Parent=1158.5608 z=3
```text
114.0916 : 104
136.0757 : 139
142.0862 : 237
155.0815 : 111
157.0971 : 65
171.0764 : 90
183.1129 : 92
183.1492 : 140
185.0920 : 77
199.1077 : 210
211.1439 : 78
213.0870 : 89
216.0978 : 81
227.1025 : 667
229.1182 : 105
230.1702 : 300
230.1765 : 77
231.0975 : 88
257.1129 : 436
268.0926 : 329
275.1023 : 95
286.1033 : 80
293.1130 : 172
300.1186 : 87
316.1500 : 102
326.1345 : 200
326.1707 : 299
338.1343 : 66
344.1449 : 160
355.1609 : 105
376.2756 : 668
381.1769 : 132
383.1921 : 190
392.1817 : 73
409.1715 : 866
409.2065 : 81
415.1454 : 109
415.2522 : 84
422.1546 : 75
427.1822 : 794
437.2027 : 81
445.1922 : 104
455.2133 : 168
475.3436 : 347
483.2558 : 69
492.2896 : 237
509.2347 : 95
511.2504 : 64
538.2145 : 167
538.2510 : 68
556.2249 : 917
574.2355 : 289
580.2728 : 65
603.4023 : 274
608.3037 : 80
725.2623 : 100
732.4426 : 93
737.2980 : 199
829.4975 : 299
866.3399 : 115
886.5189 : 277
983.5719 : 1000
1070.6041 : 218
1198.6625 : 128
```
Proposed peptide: (ac)-VDSTEYEVASQPEVETSPLGDGASPGPEQVK(tmt)
Reliability: 0.99
Close rivals: none close
Molecular formula: C146[13C]4H234N35[15N]O58 | Theoretical neutral mass: 3472.6572 Da | Share of listed intensity explained: 82% | Bonds covered: 16 of 30 | Neutral mass: 3472.661 Da | Residues whose order the peaks leave open: V8-D21, G22-A23
Peak identities: 376.2756 y1; 475.3436 y2; 603.4023 y3; 732.4426 y4; 829.4975 y5; 415.2522 y5 2+; 886.5189 y6; 983.5719 y7; 492.2896 y7 2+; 1070.6041 y8; 1198.6625 y10; 142.0862 b1; 257.1129 b2; 344.1449 b3; 445.1922 b4; 574.2355 b5; 737.2980 b6; 866.3399 b7; 326.1345 b3-H2O; 427.1822 b4-H2O; 556.2249 b5-H2O; 114.0916 a1; 229.1182 a2; 316.1500 a3; 155.0815 internal-PG; 157.0971 internal-SP-CO; 183.1492 internal-PL-CO; 185.0920 internal-SP; 199.1077 internal-PE-CO; 211.1439 internal-PL; 213.0870 internal-TE-H2O; 216.0978 internal-SQ; 227.1025 internal-PE; 231.0975 internal-TE; 275.1023 internal-EY-H2O; 293.1130 internal-EY; 326.1707 internal-PEV; 355.1609 internal-QPE; 381.1769 internal-PGPE; 383.1921 internal-PLGD; 392.1817 internal-YEV; 422.1546 internal-EYE; 455.2133 internal-PEVE; 509.2347 internal-PGPEQ; 511.2504 internal-PLGDGA; 608.3037 internal-PGPEQV; 136.0757 imm(Y); 230.1702 intact tag

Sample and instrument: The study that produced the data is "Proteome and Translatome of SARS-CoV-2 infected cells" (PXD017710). Organism: Homo sapiens. Digestion: trypsin. The peptide ions were fragmented by HCD; the mass spectrometer was Q Exactive HF.